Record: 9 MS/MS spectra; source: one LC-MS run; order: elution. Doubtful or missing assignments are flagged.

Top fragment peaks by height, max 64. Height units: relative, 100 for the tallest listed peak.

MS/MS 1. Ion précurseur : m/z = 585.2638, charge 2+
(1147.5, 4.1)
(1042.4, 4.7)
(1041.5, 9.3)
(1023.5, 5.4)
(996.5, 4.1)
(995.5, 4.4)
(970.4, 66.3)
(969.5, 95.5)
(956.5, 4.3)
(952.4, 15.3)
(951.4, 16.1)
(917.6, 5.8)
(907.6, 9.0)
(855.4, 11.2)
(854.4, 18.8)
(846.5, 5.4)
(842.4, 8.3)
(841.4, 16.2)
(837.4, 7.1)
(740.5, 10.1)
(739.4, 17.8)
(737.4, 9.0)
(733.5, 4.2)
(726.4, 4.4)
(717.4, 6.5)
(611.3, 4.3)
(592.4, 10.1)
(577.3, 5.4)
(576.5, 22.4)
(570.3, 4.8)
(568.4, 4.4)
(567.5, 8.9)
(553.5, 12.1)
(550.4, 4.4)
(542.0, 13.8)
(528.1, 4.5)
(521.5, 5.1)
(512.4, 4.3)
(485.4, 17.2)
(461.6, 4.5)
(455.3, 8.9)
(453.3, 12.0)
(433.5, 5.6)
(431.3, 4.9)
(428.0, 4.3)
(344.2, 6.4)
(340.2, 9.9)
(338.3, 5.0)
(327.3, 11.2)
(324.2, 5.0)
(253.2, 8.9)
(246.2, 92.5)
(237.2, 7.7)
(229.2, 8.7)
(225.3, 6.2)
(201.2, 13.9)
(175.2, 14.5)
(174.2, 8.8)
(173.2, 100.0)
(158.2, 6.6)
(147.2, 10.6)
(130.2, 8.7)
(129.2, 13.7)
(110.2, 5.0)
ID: no confident match
Measured neutral mass: 1168.513 Da

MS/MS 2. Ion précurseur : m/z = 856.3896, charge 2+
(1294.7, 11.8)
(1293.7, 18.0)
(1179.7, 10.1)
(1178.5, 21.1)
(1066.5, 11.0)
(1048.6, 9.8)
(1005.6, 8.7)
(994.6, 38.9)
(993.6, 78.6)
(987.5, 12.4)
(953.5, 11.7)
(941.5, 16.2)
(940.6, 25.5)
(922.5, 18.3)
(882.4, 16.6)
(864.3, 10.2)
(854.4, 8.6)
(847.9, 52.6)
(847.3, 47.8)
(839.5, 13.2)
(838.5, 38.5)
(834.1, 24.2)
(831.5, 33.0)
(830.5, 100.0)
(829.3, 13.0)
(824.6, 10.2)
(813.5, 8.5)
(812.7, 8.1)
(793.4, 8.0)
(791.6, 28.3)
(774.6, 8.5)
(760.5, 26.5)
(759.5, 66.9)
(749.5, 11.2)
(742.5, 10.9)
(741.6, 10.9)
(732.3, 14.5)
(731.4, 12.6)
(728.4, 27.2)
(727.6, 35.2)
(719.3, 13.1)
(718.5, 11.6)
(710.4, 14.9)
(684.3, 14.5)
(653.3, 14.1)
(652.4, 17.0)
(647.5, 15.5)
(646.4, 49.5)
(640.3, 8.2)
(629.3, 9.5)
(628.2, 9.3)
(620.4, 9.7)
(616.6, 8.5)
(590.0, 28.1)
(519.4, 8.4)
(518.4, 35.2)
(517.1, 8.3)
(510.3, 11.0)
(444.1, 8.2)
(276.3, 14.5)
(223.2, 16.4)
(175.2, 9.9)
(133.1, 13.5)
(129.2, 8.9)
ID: EEC[Carbamidomethyl]DK[Carbamidomethyl]YALQSQQR [moderate]
Measured neutral mass: 1710.765 Da
Fragment ions: y1 175.2 | y4 518.4 | y4 iso1 519.4 | y9^2 590.0 | y5-NH3 629.3 | y5 646.4 | b5 719.3 | y11^2 727.6 | y6 759.5 | y6 iso1 760.5 | y7-NH3 813.5 | y7 830.5 | y7 iso1 831.5 | precursor-H2O^2 847.3 | a6 854.4 | b6-H2O 864.3 | b6 882.4 | b7 953.5 | y8 993.6 | y8 iso1 994.6 | b8-H2O 1048.6 | b8 1066.5 | y9 1178.5 | y10 1293.7 | y10 iso1 1294.7

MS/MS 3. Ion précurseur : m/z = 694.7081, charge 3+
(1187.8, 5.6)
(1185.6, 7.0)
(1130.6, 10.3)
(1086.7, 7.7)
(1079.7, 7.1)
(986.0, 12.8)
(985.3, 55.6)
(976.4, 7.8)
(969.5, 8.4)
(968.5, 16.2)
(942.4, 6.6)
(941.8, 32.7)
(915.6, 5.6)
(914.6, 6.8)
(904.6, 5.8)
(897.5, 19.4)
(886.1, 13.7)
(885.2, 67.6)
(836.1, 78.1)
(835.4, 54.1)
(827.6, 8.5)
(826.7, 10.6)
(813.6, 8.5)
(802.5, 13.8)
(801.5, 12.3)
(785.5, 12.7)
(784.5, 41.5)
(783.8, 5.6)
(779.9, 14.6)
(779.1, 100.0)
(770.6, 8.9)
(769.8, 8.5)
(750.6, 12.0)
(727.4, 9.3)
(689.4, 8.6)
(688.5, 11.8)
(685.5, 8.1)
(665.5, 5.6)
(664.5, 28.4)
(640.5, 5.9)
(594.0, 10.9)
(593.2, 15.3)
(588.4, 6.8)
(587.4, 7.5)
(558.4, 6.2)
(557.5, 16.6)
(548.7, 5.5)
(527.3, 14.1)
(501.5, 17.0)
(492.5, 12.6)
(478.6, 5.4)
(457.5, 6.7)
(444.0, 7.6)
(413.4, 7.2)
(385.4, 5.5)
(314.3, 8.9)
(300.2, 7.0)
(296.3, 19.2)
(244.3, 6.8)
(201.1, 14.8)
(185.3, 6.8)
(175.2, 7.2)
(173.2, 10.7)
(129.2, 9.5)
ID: ISLVLGGDHSLAIGSISGHAR plus a sodium ion in place of a proton (+21.982 Da), site not determined [strong]
Measured neutral mass: 2081.102 Da
Fragment ions: a2 173.2 | y1 175.2 | b2 201.1 | b3-H2O 296.3 | b3 314.3 | a4 385.4 | b4 413.4 | b10-H2O^2 492.5 | b10^2 501.5 | y5 527.3 | b12^2 593.2 | y7 727.4 | y15^2 750.6 | y16^2 779.1 | y8 784.5 | y8 iso1 785.5 | y17^2 835.4 | y18^2 885.2 | y9 897.5 | b9 914.6 | y19^2 941.8 | y10 968.5 | y10 iso1 969.5 | y20^2 985.3 | b12 1185.6

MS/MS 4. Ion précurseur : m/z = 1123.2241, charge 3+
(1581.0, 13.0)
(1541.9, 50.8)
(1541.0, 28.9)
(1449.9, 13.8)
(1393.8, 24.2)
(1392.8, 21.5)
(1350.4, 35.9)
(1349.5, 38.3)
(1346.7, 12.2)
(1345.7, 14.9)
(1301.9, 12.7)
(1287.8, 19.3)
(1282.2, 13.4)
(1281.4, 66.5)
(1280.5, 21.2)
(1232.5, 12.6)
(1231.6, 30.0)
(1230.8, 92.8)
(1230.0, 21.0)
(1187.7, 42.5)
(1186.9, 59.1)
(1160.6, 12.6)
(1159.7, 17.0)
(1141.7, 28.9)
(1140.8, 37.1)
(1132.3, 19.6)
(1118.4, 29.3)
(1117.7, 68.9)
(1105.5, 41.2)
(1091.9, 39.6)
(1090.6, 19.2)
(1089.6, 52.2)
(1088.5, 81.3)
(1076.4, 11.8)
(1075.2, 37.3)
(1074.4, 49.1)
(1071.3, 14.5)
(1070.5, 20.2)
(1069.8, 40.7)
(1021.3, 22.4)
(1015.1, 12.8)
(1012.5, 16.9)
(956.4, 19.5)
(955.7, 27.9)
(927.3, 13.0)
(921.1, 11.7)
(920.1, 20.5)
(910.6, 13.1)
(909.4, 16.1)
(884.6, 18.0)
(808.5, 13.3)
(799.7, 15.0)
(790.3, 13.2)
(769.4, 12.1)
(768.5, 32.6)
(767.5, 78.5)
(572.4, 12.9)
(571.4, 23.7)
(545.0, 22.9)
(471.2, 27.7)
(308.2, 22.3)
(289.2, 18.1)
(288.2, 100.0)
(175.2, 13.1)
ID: no confident match
Measured neutral mass: 3366.650 Da

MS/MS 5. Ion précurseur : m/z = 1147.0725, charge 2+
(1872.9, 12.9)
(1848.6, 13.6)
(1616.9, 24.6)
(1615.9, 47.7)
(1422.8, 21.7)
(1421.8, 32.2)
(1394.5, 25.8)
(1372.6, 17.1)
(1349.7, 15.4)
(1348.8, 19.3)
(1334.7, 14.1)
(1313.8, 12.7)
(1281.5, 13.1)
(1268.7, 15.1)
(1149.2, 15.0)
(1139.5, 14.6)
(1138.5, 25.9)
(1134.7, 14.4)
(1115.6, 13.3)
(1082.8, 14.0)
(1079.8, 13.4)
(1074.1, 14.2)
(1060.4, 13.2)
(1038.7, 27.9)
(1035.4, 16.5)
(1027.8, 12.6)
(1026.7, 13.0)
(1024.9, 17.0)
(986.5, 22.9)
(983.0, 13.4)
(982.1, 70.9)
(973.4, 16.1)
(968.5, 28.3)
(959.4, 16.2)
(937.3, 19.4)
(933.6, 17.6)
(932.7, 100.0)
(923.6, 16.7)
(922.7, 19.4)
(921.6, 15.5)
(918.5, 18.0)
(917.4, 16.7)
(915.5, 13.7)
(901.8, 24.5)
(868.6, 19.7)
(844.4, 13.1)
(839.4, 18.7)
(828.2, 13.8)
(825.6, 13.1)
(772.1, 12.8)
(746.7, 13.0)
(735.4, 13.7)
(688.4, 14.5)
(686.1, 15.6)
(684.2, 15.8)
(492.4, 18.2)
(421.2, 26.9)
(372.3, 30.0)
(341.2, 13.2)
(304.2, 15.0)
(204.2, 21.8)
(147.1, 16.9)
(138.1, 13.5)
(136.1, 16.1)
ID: ASYVAWGHSTVVNPWGEVLAK plus a sodium ion in place of a proton (+21.982 Da), site not determined [strong]
Measured neutral mass: 2292.130 Da
Fragment ions: imm. Y 136.1 | y1 147.1 | b3-H2O 304.2 | b4 421.2 | b5 492.4 | b7 735.4 | a8 844.4 | y16^2 901.8 | y8 921.6 | b17^2 932.7 | y17^2 937.3 | b9 959.4 | b18^2 982.1 | y18^2 986.5 | b19^2 1038.7 | b20^2 1074.1 | y10 1134.7 | y12 1334.7 | y13 1421.8 | y13 iso1 1422.8 | y15 1615.9 | y15 iso1 1616.9 | y17 1872.9

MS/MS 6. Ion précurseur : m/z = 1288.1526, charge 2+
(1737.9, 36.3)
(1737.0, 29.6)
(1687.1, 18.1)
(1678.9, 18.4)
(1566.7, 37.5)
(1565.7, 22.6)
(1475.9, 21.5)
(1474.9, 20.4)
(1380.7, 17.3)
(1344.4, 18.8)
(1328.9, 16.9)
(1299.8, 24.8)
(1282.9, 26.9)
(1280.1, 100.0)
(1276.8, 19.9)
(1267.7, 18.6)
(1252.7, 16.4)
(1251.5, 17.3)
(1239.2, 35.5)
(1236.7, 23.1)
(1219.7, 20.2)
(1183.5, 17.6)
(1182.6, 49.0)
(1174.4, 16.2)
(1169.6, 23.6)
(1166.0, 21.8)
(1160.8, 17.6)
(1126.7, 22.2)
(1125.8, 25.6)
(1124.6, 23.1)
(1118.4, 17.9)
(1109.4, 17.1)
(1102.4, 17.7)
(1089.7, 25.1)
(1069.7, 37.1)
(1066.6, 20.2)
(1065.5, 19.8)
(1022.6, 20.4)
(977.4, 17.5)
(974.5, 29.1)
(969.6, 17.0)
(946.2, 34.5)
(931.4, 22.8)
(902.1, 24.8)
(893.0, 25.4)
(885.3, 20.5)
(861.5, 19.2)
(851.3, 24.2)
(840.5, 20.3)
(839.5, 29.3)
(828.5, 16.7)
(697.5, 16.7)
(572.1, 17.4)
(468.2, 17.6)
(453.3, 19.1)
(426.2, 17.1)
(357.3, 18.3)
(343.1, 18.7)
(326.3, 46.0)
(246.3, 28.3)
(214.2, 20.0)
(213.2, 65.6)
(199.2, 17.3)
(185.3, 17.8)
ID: VLILGSGGLSIGQAGEFDYSGSQAVK with a sodium ion in place of a proton (+21.982 Da) (unlocalised) [weak]
Measured neutral mass: 2574.291 Da
Fragment ions: a2 185.3 | b2 213.2 | y2 246.3 | b3 326.3 | b8 697.5 | y8 839.5 | y8 iso1 840.5 | y23^2 1125.8 | precursor-NH3^2 1280.1 | y13 1380.7 | b16 1474.9 | b16 iso1 1475.9 | y15 1565.7 | y16 1678.9 | b18 1737.0 | b18 iso1 1737.9

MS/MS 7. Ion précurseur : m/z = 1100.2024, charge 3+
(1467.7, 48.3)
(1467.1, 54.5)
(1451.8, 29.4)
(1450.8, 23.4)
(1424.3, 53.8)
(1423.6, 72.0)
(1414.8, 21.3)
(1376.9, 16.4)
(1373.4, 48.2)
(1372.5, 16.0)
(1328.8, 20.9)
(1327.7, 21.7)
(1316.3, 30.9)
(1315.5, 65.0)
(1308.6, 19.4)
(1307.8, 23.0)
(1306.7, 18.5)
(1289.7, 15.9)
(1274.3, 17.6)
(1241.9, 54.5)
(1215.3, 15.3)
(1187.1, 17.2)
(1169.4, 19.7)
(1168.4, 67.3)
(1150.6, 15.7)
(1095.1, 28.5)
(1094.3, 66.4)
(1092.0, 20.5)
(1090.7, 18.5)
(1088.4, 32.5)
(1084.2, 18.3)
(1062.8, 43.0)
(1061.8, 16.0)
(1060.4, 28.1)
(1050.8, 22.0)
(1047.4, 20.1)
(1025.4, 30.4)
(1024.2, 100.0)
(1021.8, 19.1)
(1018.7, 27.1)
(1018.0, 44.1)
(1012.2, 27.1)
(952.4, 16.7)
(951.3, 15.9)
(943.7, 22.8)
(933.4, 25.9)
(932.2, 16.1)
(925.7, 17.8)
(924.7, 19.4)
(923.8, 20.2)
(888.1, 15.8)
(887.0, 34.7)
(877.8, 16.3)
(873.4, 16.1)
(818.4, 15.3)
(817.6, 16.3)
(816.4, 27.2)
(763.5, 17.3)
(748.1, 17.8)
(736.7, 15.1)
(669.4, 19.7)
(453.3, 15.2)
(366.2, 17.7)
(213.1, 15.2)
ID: LDHSTDFFSEAFEHN[Deamidated]GRPYSLLVYIPSR [strong]
PTMs: deamidation on N15 | Measured neutral mass: 3297.585 Da
Fragment ions: b3 366.2 | b4 453.3 | b6 669.4 | b7 816.4 | b7 iso1 817.6 | y15^2 887.0 | y26^3 1024.2 | y9 1047.4 | y18^2 1060.4 | y27^3 1062.8 | precursor-H2O^3 1094.3 | y20^2 1168.4 | y21^2 1241.9 | y11-H2O 1289.7 | y22-H2O^2 1306.7 | y11 1307.8 | y11 iso1 1308.6 | y22^2 1315.5 | y23^2 1373.4 | y24^2 1423.6 | y25^2 1467.1

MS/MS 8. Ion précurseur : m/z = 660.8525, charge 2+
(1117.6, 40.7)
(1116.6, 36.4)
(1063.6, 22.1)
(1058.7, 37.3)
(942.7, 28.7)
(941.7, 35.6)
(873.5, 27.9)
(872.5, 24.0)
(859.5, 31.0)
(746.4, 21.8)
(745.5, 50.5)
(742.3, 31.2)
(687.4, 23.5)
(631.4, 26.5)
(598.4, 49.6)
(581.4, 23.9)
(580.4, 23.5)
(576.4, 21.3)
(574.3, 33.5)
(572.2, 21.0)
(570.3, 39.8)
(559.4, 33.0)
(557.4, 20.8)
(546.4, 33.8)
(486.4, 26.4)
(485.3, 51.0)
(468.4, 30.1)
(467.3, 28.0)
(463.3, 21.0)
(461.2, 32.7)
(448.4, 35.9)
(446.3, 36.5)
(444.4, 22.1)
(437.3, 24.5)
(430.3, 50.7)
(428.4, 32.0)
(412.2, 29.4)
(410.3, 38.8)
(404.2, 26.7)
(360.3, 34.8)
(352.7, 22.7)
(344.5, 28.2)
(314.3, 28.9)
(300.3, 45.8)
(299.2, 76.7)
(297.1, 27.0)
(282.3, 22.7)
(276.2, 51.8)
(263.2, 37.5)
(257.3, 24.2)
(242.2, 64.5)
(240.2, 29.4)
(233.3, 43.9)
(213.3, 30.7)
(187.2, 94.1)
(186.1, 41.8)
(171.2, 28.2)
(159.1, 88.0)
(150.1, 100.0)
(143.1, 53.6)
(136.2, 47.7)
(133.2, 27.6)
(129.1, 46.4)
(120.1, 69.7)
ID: SVIQGLFQQGLM [very strong]
PTMs: none | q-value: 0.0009 | Measured neutral mass: 1319.690 Da
Fragment ions: imm. F 120.1 | y1 150.1 | a2 159.1 | b2 187.2 | y2 263.2 | b3-H2O 282.3 | b4-H2O 410.3 | b4 428.4 | y4-H2O 430.3 | y4 448.4 | b5-H2O 467.3 | b5 485.3 | y5 576.4 | b6-H2O 580.4 | b6-NH3 581.4 | b6 598.4 | b7 745.5 | b7 iso1 746.4 | b8 873.5 | b10 1058.7

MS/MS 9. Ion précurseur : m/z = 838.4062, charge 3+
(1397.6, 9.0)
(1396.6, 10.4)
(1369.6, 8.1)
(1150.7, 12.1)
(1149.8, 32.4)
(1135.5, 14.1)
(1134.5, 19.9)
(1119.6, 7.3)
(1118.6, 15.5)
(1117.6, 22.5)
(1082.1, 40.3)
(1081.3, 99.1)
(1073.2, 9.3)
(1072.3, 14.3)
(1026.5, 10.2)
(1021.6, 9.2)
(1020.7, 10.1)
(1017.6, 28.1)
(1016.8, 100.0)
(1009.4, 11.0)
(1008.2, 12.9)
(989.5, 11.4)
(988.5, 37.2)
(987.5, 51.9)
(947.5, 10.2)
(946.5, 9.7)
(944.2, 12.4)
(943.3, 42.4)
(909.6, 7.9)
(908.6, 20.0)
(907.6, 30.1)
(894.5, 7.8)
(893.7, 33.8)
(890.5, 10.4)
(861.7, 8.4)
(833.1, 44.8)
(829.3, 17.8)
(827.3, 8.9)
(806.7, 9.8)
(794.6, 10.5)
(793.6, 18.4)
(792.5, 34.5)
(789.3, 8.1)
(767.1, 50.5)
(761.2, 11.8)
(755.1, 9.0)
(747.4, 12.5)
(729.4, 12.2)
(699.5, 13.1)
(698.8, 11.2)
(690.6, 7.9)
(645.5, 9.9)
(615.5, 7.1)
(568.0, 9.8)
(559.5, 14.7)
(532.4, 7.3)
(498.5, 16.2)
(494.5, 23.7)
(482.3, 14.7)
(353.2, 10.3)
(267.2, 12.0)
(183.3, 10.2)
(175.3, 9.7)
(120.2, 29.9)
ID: unidentified
Measured neutral mass: 2512.197 Da

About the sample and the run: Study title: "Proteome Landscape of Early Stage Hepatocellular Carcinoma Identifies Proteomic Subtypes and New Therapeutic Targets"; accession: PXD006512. Origin (species): Homo sapiens. Protease used: trypsin. Tandem mass spectra were obtained on Orbitrap Fusion by means of HCD fragmentation. The fragment scans are low resolution (about ±0.5 m/z).